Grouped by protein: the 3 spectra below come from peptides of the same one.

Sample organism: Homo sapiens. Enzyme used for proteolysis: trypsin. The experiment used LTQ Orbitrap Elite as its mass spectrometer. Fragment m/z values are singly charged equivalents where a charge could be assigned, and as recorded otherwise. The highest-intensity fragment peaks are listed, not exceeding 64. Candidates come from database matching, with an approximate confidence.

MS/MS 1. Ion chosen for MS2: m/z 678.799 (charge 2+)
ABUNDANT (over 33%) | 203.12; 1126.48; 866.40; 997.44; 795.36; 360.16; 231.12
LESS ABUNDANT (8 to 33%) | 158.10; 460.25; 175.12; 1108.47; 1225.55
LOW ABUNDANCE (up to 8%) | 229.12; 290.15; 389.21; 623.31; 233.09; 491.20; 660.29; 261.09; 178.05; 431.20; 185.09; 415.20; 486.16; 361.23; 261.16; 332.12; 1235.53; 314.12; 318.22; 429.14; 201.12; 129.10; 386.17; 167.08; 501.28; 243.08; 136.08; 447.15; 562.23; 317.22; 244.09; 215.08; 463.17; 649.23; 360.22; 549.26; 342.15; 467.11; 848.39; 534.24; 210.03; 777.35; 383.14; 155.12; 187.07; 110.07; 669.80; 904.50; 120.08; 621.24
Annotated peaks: 175.12 = y1 | 290.15 = y2 | 389.21 = y3 | 460.25 = y4 | 623.31 = y5 | 795.36 = y7 | 866.40 = y8 | 997.44 = y9 | 1126.48 = y10 | 1225.55 = y11 | 231.12 = b2 | 360.16 = b3 | 491.20 = b4 | 562.23 = b5 | 777.35 = y7-H2O | 848.39 = y8-H2O | 1108.47 = y10-H2O | 342.15 = b3-H2O | 203.12 = a2 | 534.24 = a5 | 669.80 = precursor-H2O^2 | 187.07 = internal AD | 201.12 = internal VE-CO | 229.12 = internal VE | 233.09 = internal EM-CO | 243.08 = internal EM-H2O | 244.09 = internal ADG | 261.09 = internal EM | 314.12 = internal EMA-H2O | 332.12 = internal EMA | 431.20 = internal VEMA | 447.15 = internal EMAD | 136.08 = imm. Y
Potential peptides:
  MVEMADGYAVDR: 99%

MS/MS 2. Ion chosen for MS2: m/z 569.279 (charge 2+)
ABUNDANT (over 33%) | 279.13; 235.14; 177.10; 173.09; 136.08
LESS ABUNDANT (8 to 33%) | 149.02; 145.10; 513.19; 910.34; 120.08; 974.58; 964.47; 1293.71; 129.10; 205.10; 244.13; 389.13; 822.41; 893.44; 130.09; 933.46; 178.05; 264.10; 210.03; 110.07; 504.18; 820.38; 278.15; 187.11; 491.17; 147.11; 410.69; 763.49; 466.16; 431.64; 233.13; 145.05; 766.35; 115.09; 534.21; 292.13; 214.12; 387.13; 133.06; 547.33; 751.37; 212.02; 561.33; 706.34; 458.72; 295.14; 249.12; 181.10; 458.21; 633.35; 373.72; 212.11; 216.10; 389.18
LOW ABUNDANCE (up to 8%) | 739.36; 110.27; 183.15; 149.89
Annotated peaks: 147.11 = y1 | 278.15 = y2 | 706.34 = y5 | 820.38 = y6 | 410.69 = y6^2 | 933.46 = y7 | 205.10 = b2 | 129.10 = y1-H2O | 130.09 = y1-NH3 | 389.18 = y3-NH3 | 458.72 = y7-NH3^2 | 177.10 = a2 | 110.07 = imm. H | 120.08 = imm. F | 136.08 = imm. Y
Potential peptides:
  GFLNHYQMK: 99%

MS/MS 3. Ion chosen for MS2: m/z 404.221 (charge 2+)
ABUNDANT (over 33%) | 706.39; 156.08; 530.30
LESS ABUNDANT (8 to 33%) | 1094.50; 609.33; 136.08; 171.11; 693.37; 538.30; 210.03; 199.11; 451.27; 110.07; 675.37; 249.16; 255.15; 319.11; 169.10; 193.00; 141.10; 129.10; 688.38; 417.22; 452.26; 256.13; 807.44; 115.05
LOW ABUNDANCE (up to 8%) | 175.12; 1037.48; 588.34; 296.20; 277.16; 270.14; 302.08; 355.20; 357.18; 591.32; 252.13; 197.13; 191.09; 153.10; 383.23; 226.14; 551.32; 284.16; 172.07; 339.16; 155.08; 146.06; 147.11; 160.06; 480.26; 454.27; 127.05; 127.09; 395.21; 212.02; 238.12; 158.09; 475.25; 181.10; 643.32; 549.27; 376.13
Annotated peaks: 156.08 = y1 | 255.15 = y2 | 451.27 = y4 | 226.14 = y4^2 | 538.30 = y5 | 609.33 = y6 | 706.39 = y7 | 199.11 = b2 | 270.14 = b3 | 357.18 = b4 | 591.32 = y6-H2O | 688.38 = y7-H2O | 181.10 = b2-H2O | 252.13 = b3-H2O | 339.16 = b4-H2O | 171.11 = a2 | 395.21 = precursor-H2O^2 | 807.44 = precursor | 141.10 = internal PA-CO | 169.10 = internal PA | 197.13 = internal PV | 238.12 = internal PAS-H2O | 256.13 = internal PAS | 284.16 = internal SPV | 296.20 = internal PVV | 355.20 = internal ASPV | 383.23 = internal SPVV | 551.32 = internal PASPVV | 110.07 = imm. H
Potential peptides:
  TPASPVVH: 99%

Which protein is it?
Heterogeneous nuclear ribonucleoprotein L (HNRNPL, P14866).

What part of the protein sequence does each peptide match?
TPASPVVH (98-105), MVEMADGYAVDR (423-434), GFLNHYQMK (560-568).

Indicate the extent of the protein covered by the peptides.
29 of its 589 residues (5%).